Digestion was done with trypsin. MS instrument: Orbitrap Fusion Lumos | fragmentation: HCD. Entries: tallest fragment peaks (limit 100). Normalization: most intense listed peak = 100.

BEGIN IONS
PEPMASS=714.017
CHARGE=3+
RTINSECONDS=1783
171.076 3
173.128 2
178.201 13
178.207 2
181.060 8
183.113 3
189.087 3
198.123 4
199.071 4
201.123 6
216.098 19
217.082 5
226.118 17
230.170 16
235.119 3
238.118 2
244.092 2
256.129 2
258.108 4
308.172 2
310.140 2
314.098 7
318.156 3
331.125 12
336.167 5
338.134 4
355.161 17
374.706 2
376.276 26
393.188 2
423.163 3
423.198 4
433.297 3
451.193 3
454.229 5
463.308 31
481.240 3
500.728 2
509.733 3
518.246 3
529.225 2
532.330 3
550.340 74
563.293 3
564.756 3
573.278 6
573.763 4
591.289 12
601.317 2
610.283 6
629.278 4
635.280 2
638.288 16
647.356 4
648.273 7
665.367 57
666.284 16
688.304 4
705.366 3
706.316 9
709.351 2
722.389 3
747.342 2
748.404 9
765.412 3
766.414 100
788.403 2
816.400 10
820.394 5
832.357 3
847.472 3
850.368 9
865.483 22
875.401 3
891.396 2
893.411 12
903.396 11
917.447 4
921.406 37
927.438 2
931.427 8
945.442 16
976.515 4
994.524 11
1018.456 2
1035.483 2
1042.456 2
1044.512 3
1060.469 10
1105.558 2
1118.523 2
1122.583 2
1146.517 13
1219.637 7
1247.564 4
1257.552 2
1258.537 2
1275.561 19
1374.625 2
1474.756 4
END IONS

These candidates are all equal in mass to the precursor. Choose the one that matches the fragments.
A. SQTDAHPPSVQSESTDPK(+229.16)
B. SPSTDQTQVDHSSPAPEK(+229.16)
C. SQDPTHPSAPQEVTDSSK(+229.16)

Select C (SQDPTHPSAPQEVTDSSK(+229.16)). Matching b and y ions: 4 for A, 1 for B and 23 for C.

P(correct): 99%
Fragment assignments: 376.28 = y(1)+; 463.31 = y(2)+; 550.34 = y(3)+; 665.37 = y(4)+; 766.41 = y(5)+; 865.48 = y(6)+; 994.52 = y(7)+; 1122.58 = y(8)+; 1219.64 = y(9)+; 1474.76 = y(12)+; 216.10 = b(2)+; 331.13 = b(3)+; 529.23 = b(5)+; 666.28 = b(6)+; 850.37 = b(8)+; 921.41 = b(9)+; 1018.46 = b(10)+; 509.73 = b(10)++; 1146.52 = b(11)+; 573.76 = b(11)++; 1275.56 = b(12)+; 638.29 = b(12)++; 1374.63 = b(13)+; 532.33 = y(3)-H2O+; 647.36 = y(4)-H2O+; 748.40 = y(5)-H2O+; 374.71 = y(5)-H2O++; 847.47 = y(6)-H2O+; 976.52 = y(7)-H2O+; 1105.56 = y(8)-NH3+; 601.32 = y(9)-H2O++; 199.07 = b(2)-NH3+; 314.10 = b(3)-NH3+; 648.27 = b(6)-H2O+; 832.36 = b(8)-H2O+; 903.40 = b(9)-H2O+; 500.73 = b(10)-H2O++; 564.76 = b(11)-H2O++; 1257.55 = b(12)-H2O+; 1258.54 = b(12)-NH3+; 629.28 = b(12)-H2O++; 893.41 = a(9)+; 1118.52 = a(11)+; 1247.56 = a(12)+; 173.13 = internal-VT-CO; 183.11 = internal-VT-H2O; 189.09 = internal-TD-CO; 198.12 = internal-PQ-CO; 201.12 = internal-VT; 217.08 = internal-TD; 226.12 = internal-PQ; 235.12 = internal-HP; 238.12 = internal-PSA-H2O; 244.09 = internal-QD; 256.13 = internal-PSA; 258.11 = internal-QE; 318.16 = internal-PTH-H2O; 336.17 = internal-PTH; 355.16 = internal-PQE; 393.19 = internal-HPSA; 423.20 = internal-THPS; 451.19 = internal-DPTH; 454.23 = internal-PQEV; 481.24 = internal-PSAPQ; 591.29 = internal-PTHPSA; 610.28 = internal-PSAPQE; 230.17 = tag ion